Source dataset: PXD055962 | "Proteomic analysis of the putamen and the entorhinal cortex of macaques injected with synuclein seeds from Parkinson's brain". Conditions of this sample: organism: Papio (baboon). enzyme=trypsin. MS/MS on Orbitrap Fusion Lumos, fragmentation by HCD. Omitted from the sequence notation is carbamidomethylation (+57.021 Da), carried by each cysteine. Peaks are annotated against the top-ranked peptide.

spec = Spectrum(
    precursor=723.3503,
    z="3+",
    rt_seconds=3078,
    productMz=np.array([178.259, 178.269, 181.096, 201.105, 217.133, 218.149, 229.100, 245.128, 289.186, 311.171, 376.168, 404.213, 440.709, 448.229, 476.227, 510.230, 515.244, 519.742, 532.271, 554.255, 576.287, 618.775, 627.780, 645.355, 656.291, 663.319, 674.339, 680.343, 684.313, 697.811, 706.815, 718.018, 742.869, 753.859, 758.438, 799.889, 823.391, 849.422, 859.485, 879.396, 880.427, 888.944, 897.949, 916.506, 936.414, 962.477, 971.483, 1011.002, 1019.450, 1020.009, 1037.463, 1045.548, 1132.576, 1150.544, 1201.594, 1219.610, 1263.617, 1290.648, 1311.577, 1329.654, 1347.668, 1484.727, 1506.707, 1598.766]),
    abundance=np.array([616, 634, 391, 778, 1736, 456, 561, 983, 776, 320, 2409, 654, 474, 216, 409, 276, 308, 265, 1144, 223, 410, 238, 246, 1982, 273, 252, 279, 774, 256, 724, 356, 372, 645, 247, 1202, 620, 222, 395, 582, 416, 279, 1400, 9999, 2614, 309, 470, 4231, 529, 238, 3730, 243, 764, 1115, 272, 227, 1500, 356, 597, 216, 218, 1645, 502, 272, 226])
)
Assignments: -
Leading candidate: none found